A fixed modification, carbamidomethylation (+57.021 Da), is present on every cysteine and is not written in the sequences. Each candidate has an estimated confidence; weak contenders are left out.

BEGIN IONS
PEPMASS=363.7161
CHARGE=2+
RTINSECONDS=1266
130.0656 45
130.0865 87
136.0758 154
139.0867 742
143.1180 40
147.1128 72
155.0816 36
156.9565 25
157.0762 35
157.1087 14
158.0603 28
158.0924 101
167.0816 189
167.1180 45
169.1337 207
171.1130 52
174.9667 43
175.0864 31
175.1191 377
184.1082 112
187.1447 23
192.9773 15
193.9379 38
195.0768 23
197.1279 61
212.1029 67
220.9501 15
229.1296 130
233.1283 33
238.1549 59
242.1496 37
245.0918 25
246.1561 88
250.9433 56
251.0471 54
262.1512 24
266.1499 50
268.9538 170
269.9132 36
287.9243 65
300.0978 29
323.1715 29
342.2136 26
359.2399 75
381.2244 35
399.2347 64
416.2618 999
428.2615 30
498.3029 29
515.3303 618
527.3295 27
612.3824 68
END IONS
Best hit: NPVGLAR 99%
Monoisotopic mass: 725.4184 Da | Explained intensity: 58% | Bond coverage: 6 of 6 | Protein match: Otoferlin (OTOF, A0A3Q2HB77) | Position in protein: 1935-1941 | Observed mass: 725.418 Da | Order not fixed by the main ion series: none
Peak annotations:
175.12,y1
246.16,y2
359.24,y3
416.26,y4
515.33,y5
612.38,y6
212.10,b2
157.11,y1-H2O
158.09,y1-NH3
229.13,y2-NH3
342.21,y3-NH3
399.23,y4-NH3
498.30,y5-NH3
195.08,b2-NH3
184.11,a2
143.12,int GL-CO
169.13,int PV-CO
171.11,int GL
197.13,int PV
242.15,int GLA

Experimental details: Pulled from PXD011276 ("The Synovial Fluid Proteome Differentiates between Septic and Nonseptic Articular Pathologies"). The sample is from Equus caballus. Sample conditions: material: synovial fluid; health: osteoarthritis; extract: ProteoMiner low-abundance protein enrichment, on-bead tryptic digest. Digestion was done with trypsin. Acquisition was done on Q Exactive.